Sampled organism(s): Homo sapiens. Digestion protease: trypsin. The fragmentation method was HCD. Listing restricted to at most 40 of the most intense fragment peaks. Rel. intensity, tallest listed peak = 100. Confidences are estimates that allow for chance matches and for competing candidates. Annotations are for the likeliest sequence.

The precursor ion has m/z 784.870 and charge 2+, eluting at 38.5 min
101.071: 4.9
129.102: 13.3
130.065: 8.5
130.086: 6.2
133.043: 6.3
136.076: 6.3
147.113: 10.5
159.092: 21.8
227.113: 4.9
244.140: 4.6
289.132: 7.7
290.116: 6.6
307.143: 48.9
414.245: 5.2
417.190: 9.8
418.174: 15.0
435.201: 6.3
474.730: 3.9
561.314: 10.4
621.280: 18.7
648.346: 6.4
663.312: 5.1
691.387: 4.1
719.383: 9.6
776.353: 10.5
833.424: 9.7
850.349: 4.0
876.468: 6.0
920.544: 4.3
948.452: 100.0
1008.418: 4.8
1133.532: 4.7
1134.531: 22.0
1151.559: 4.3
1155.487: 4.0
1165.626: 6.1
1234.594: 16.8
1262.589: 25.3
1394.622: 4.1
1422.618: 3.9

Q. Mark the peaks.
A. 147.11 = y1; 307.14 = y2; 435.20 = y3; 621.28 = y4; 850.35 = y6; 1008.42 = y8; 1155.49 = y9; 244.14 = b2; 414.25 = b4; 561.31 = b5; 648.35 = b6; 719.38 = b7; 833.42 = b8; 948.45 = b9; 474.73 = b9²⁺; 1134.53 = b10; 1262.59 = b11; 1422.62 = b12; 129.10 = y1-H2O; 130.09 = y1-NH3; 289.13 = y2-H2O; 290.12 = y2-NH3; 417.19 = y3-H2O; 418.17 = y3-NH3; 227.11 = b2-NH3; 691.39 = a7; 1234.59 = a11; 1394.62 = a12; 776.35 = p-NH3²⁺; 101.07 = Imm-Q; 133.04 = Imm-C(cam); 159.09 = Imm-W

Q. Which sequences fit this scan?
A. SRGLFSANDWQC(cam)K
Confidence: confident, 99%

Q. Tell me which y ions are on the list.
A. y1, y2, y3, y4, y6, y8 and y9.

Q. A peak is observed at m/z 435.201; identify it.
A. The peak at m/z 435.201 comes from y3, that is, the last 3 residues (QCK), charge 1+.